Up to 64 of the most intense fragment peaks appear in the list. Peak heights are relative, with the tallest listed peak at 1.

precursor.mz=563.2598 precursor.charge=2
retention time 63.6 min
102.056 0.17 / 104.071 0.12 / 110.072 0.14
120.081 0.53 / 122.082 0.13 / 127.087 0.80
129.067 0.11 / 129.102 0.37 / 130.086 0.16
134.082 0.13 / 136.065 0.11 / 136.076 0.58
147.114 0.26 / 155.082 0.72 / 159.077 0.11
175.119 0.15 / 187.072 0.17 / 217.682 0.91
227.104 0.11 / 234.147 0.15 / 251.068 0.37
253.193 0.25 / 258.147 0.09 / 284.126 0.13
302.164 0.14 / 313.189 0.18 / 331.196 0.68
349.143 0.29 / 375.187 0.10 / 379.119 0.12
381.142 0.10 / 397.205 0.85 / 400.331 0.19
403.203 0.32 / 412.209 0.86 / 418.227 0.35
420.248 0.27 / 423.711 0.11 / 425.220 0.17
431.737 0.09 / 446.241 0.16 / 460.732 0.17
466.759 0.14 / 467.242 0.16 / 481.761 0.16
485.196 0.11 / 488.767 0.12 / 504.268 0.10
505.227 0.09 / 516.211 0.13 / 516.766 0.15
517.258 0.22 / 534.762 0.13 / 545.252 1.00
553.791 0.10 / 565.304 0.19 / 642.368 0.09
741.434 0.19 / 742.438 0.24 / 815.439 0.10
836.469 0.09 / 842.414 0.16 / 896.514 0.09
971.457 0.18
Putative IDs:
#1 GPENYFSPSK (prob. 0.90)
Modifications: none
Molecular formula: C51H72N12O17
Calculated monoisotopic mass: 1124.5138 Da
Error: -7.8 ppm
Intensity explained: 37%
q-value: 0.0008
Protein: TPR and ankyrin repeat-containing protein 1 (TRANK1, O15050)
Residues: 2735-2744
Species: Homo sapiens
Precursor neutral mass: 1124.505 Da
Stretches of unproven order: N4-Y5
Labelled peaks: y1 at 147.11, y2 at 234.15, y3 at 331.20, y4 at 418.23, y5 at 565.30, y7 at 842.41, y8 at 971.46, y9^2 at 534.76, b2 at 155.08, b3 at 284.13, y1-H2O at 129.10, y1-NH3 at 130.09, y3-H2O at 313.19, b4-NH3 at 381.14, a2 at 127.09, E immonium at 102.06, F immonium at 120.08, Y immonium at 136.08

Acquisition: Source species: Homo sapiens. Recorded for this sample: material: induced regulatory CD4+ T cells; treatment: UV crosslinking; extract: oligo-dT RNA interactome capture eluate, RNase treated. Enzymatic digestion was performed using trypsin. MS/MS on Q Exactive HF, fragmentation by HCD.